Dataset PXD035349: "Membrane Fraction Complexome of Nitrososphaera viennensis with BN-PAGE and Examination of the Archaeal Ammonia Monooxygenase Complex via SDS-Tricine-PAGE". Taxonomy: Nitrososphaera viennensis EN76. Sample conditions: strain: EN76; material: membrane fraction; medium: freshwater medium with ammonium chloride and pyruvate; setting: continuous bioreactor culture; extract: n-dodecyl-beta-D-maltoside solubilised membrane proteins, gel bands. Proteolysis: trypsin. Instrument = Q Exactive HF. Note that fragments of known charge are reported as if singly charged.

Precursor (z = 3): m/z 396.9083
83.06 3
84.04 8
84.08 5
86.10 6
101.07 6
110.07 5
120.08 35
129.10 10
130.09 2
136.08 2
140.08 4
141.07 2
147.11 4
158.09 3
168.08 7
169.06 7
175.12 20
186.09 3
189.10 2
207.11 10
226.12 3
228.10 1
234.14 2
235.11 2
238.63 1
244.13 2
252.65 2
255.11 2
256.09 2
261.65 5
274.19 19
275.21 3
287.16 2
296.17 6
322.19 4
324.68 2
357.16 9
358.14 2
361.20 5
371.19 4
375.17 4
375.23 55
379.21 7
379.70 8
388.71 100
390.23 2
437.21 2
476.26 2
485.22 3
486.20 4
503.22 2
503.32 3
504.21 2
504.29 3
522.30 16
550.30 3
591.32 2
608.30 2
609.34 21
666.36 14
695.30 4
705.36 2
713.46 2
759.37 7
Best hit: HIQPPLLDKK [90%]
Modifications: none
Intensity explained: 14%
Protein match: Putative Mg-chelatase subunit (NVIE_008220, A0A060HIB4)
Organism: Nitrososphaera viennensis
Matched peaks:
84.04: Q-NH3 immonium
84.08: K-NH3 immonium
86.10: L/I immonium
101.07: Q immonium
110.07: H immonium
129.10: y1-H2O
130.09: y1-NH3
147.11: y1
238.63: b4++
275.21: y2
287.16: b5++
361.20: b3-H2O
379.21: b3
390.23: y3
476.26: b4
503.32: y4
713.46: y6